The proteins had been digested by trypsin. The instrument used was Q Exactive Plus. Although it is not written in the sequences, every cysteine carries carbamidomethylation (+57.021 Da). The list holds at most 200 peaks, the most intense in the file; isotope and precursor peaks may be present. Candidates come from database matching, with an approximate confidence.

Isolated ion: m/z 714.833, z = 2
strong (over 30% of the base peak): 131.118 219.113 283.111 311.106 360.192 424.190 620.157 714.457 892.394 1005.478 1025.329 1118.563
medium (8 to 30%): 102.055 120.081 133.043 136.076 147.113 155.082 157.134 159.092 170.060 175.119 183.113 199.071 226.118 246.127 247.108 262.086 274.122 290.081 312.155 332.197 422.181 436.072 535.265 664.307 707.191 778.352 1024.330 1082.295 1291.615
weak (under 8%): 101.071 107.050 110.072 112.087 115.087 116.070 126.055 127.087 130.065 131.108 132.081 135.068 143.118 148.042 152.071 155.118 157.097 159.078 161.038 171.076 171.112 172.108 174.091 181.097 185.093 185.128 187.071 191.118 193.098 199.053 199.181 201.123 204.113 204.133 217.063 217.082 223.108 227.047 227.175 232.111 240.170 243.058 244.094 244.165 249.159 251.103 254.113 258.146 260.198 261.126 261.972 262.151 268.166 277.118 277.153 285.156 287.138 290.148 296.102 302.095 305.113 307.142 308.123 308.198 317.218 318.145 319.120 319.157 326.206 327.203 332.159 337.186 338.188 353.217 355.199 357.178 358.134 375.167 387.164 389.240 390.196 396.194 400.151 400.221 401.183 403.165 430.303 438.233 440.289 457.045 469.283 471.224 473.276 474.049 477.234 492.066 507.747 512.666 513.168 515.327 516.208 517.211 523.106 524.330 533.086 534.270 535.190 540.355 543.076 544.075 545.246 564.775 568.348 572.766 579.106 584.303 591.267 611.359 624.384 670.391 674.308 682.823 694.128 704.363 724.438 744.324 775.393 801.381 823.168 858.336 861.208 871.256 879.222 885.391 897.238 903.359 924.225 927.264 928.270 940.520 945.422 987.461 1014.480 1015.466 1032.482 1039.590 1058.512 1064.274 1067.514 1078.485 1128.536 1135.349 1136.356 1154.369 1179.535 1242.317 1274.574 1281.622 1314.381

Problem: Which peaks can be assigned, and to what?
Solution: 175.12 y1, 262.15 y2, 422.18 y3, 535.27 y4, 664.31 y5, 778.35 y6, 892.39 y7, 1005.48 y8, 1118.56 y9, 1281.62 y10, 311.11 b2, 424.19 b3, 987.46 y8-H2O, 247.11 b2-CH4SO, 360.19 b3-CH4SO, 473.28 b4-CH4SO, 283.11 a2, 396.19 a3, 199.18 internal II-CO, 227.18 internal II, 244.09 internal NE, 246.13 internal IC-CO, 249.16 internal YI-CO, 274.12 internal IC, 277.15 internal YI, 357.18 internal NEI, 358.13 internal NNE, 403.17 internal EIC, 517.21 internal NEIC, 102.06 imm. E, 112.09 imm. R-NH3, 133.04 imm. C(cam), 136.08 imm. Y

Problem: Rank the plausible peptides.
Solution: M[+15.9949]YIINNEICSR
ID confidence: very strong, 99%

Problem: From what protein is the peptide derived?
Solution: Microfibril associated protein 5 (MFAP5, A0A8I3Q7F2), residues 135 to 145.

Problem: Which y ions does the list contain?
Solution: y1, y2, y3, y4, y5, y6, y7, y8, y9 and y10.

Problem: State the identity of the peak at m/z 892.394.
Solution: The peak at m/z 892.394 belongs to y7, i.e. the last 7 residues (NNEICSR), charge 1+.